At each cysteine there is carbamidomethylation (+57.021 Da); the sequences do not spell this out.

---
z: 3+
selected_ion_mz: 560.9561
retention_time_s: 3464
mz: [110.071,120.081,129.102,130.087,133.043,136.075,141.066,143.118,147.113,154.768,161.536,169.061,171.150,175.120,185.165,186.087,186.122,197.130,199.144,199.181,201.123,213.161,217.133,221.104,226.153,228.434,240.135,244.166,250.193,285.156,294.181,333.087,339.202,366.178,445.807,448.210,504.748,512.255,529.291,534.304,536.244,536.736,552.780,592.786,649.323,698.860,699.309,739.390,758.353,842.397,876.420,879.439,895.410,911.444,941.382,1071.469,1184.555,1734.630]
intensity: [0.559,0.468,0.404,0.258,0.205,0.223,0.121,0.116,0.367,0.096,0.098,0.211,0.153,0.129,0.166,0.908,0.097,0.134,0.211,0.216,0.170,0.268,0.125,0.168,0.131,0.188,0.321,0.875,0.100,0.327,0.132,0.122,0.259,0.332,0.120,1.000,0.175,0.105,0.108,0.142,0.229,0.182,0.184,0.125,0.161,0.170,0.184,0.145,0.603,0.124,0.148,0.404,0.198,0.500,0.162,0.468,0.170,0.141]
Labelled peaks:
147.113 y1
244.166 y2
739.390 y6
911.444 y8
1071.469 y9
536.244 y9++
1184.555 y10
592.786 y10++
649.323 y11++
698.860 y12++
186.087 b2
285.156 b3
129.102 y1-H2O
130.087 y1-NH3
226.153 y2-H2O
169.061 b2-NH3
333.087 internal CGD
110.071 imm. H
133.043 imm. C(cam)
Peptide call: ANVVLLCGDLNMHPK
P(correct): 99%
Calculated monoisotopic mass: 1679.8487 Da | Intensity explained: 43% | Backbone bonds with an ion: 9 of 14 | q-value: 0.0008 | Residues whose order the peaks leave open: A1-N2, G8-D9, L10-H13

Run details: The biological source of the sample is Rattus norvegicus. Conditions of this sample: material: decellularized polycaprolactone fiber reinforced biotube. Proteolysis: trypsin. Mass spectrometer: Orbitrap Fusion. Fragmentation method: HCD.